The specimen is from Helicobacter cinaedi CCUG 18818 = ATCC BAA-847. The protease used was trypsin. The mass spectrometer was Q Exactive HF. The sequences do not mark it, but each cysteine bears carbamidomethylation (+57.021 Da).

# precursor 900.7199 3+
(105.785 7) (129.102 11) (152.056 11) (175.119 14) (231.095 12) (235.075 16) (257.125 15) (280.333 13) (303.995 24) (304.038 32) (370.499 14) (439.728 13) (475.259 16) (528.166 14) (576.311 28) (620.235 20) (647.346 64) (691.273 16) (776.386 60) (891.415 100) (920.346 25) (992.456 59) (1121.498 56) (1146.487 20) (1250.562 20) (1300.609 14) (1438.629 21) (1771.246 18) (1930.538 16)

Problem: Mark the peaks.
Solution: 175.119 y1, 235.075 b2, 257.125 int(QQ), 475.259 y4, 576.311 y5, 620.235 b5, 647.346 y6, 691.273 b6, 776.386 y7, 891.415 y8, 920.346 b8, 992.456 y9, 1121.498 y10, 1250.562 y11, 1438.629 y13

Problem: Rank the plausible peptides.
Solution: SM[Oxidation]QQEANDIQTSTEETN[Deamidated]EATSNVR (confidence 0.99)

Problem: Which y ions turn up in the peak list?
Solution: y1, y4, y5, y6, y7, y8, y9, y10, y11 and y13.

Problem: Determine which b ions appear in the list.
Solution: b2, b5, b6 and b8.

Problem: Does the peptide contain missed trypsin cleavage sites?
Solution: No site was missed.

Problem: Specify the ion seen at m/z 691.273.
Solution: m/z 691.273 = b6; the first 6 residues (SMQQEA), charge 1+.